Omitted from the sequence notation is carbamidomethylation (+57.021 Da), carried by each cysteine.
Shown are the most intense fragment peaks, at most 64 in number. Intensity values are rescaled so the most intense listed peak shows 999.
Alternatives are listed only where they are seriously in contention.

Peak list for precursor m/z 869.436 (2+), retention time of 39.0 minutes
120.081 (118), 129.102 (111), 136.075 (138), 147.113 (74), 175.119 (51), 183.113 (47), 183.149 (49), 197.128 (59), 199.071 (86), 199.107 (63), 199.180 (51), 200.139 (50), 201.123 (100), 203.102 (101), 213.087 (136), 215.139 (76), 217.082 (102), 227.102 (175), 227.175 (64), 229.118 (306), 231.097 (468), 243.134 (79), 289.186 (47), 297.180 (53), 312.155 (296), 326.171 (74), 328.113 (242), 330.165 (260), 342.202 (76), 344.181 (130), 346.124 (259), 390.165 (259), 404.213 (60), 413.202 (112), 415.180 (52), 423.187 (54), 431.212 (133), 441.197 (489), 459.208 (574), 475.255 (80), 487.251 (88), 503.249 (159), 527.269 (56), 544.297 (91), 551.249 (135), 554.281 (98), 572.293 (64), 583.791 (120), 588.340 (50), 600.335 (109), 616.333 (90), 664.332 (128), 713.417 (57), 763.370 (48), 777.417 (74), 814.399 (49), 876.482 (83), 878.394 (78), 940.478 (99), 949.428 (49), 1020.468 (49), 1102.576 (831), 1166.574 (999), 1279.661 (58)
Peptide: LDTEIPEYILM[Oxidation]DAAK
P(correct): 99%
Modified residues: oxidation on M11
Formula: C77H124N16O27S
Share of listed intensity explained: 89%
Bonds covered: 11 of 14
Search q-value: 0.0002
Protein: Coenzyme F420H(2) oxidase (fpaA, O27404)
Organism: Methanothermobacter thermautotrophicus
Stretches of unproven order: L1-D2, P6-E7
Explained peaks: y(1) 147.113 | y(3) 289.186 | y(4) 404.213 | y(5) 551.249 | y(6) 664.332 | y(7) 777.417 | y(8) 940.478 | y(10) 1166.574 | y(10)²⁺ 583.791 | y(11) 1279.661 | b(2) 229.118 | b(3) 330.165 | b(4) 459.208 | b(5) 572.293 | y(1)-H2O 129.102 | y(2)-H2O 200.139 | y(5)-CH4SO 487.251 | y(6)-CH4SO 600.335 | y(7)-CH4SO 713.417 | y(8)-CH4SO 876.482 | y(10)-CH4SO 1102.576 | b(3)-H2O 312.155 | b(4)-H2O 441.197 | b(5)-H2O 554.281 | a(2) 201.123 | a(4) 431.212 | a(5) 544.297 | internal-DT-H2O 199.071 | internal-PE-CO 199.107 | internal-IL-CO 199.180 | internal-TE-CO 203.102 | internal-TE-H2O 213.087 | internal-EI-CO 215.139 | internal-DT 217.082 | internal-PE 227.102 | internal-IL 227.175 | internal-TE 231.097 | internal-EI 243.134 | internal-TEI-H2O 326.171 | internal-DTE-H2O 328.113 | internal-TEI 344.181 | internal-DTE 346.124 | internal-PEY 390.165 | internal-IPEY 503.249 | internal-PEYIL 616.333 | internal-PEYILM[Oxidation] 763.370 | Y immonium 136.075

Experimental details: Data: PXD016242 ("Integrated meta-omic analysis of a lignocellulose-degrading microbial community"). The sample: organism: SEM1b microbial consortium (Ruminiclostridium thermocellum, Coprothermobacter proteolyticus, Methanothermobacter thermautotrophicus and others); material: cells from culture; medium: spruce cellulose medium; time: 18 h. Digestion was done with trypsin. Instrument: Q Exactive, HCD.